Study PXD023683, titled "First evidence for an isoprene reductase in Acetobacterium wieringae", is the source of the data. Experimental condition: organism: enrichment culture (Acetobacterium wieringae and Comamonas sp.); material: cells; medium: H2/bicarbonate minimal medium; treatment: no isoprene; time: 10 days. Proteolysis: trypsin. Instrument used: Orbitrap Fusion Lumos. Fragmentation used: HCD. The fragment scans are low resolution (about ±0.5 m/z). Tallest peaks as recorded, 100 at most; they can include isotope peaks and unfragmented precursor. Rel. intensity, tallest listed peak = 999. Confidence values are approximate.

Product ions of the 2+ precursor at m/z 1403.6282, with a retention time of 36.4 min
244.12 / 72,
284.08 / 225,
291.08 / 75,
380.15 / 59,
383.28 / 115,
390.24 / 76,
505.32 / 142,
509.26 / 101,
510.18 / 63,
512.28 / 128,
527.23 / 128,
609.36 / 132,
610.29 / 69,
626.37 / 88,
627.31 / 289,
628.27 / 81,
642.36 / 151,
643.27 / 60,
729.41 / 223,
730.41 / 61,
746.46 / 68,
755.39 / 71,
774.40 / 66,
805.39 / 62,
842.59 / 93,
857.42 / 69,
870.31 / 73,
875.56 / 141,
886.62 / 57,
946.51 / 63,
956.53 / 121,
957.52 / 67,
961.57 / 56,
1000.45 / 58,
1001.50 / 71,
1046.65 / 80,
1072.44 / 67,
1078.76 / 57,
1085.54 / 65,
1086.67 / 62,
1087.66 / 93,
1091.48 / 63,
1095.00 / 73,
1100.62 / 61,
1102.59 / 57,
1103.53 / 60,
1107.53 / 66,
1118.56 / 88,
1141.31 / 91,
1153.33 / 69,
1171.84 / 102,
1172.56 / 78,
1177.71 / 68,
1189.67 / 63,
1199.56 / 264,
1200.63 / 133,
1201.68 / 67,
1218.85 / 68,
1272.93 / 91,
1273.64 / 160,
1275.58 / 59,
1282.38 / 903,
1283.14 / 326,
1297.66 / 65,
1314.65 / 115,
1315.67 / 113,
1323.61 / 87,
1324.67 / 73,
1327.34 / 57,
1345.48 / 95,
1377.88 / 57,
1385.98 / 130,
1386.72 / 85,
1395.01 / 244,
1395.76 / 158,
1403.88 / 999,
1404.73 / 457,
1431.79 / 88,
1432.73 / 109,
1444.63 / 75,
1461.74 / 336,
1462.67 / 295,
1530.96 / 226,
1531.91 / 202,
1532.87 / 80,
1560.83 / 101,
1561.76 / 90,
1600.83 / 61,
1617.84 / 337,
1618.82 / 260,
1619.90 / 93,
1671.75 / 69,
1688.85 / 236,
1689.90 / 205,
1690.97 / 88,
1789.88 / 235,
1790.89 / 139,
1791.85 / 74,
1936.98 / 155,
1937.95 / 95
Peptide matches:
  ENPGEVEDFTAGVFDNENLSHDVSGK (prob. 0.99)
PTMs: none
Calculated monoisotopic mass: 2805.2366 Da
Error: +1.9 ppm
Bonds covered: 20 of 25
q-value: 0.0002
Residues whose order the peaks leave open: E1-N2, P3-E5, S24-K26
Assignments:
* 244.12 = b2
* 291.08 = y3
* 380.15 = b4-H2O
* 390.24 = y4
* 505.32 = y5
* 509.26 = b5-H2O
* 527.23 = b5
* 609.36 = b6-NH3
* 610.29 = b6-NH3 M+1
* 626.37 = b6
* 642.36 = y6
* 643.27 = y6 M+1
* 729.41 = y7
* 730.41 = y7 M+1
* 755.39 = b7
* 842.59 = y8
* 870.31 = b8
* 886.62 = y17-H2O 2+
* 956.53 = y9
* 957.52 = y9 M+1
* 1000.45 = b9-NH3
* 1085.54 = y10
* 1100.62 = b10-H2O
* 1118.56 = b10
* 1172.56 = b11-NH3
* 1189.67 = b11
* 1199.56 = y11
* 1200.63 = y11 M+1
* 1282.38 = y24 2+
* 1297.66 = y12-NH3
* 1314.65 = y12
* 1315.67 = y12 M+1
* 1395.01 = parent-H2O 2+
* 1461.74 = y13
* 1462.67 = y13 M+1
* 1560.83 = y14
* 1561.76 = y14 M+1
* 1600.83 = y15-NH3
* 1617.84 = y15
* 1618.82 = y15 M+1
* 1671.75 = y16-NH3
* 1688.85 = y16
* 1689.90 = y16 M+1
* 1789.88 = y17
* 1790.89 = y17 M+1
* 1936.98 = y18
* 1937.95 = y18 M+1